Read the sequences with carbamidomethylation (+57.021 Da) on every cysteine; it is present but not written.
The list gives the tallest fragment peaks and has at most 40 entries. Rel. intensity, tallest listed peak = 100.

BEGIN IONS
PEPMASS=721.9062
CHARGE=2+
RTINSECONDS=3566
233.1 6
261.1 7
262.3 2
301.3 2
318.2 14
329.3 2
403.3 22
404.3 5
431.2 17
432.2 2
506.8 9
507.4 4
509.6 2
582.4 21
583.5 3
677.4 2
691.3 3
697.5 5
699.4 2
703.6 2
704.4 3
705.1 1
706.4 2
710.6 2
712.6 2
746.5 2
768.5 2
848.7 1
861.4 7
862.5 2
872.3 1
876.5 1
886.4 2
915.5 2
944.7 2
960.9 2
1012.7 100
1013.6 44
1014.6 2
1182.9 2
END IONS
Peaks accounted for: 1012.7: y10 | 1013.6: y10 13C | 403.3: a4 | 582.4: y6 | 431.2: b4 | 318.2: b3 | 506.8: y10^2+ | 261.1: b2 | 861.4: b8 | 233.1: a2 | 697.5: y7 | 583.5: y6 13C | 432.2: b4 13C | 862.5: b8 13C
Proposed sequence: FLGIPFADPPLGAK (high, 99%)
Modified residues: none
Molecular formula: C71H107N15O17
Matched intensity: 83%
Bonds covered: 5 of 13
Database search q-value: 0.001
Taxon: Acanthamoeba castellanii
Neutral mass: 1441.798 Da
Residues the ladder does not order: F1-L2, P5-A7, P9-K14

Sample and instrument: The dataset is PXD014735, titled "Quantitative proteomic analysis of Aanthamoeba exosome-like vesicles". Sample source (organism): Acanthamoeba castellanii. EVs isolated from cell-free PYG culture medium by centrifugation and exosome isolation reagent; 10 µg protein reduced, alkylated, trypsin digested in solution, desalted; nanoLC-LTQ-Orbitrap, CID, label-free. Recorded for this sample: strain: ATCC 30010; material: extracellular vesicles from culture supernatant; medium: PYG medium (proteose peptone yeast extract glucose); extract: exosome-like vesicle protein, trypsin digest, desalted. The protease here was trypsin. Fragment spectra were generated by CID and measured on LTQ Orbitrap. Fragment m/z values are accurate only to about 0.5.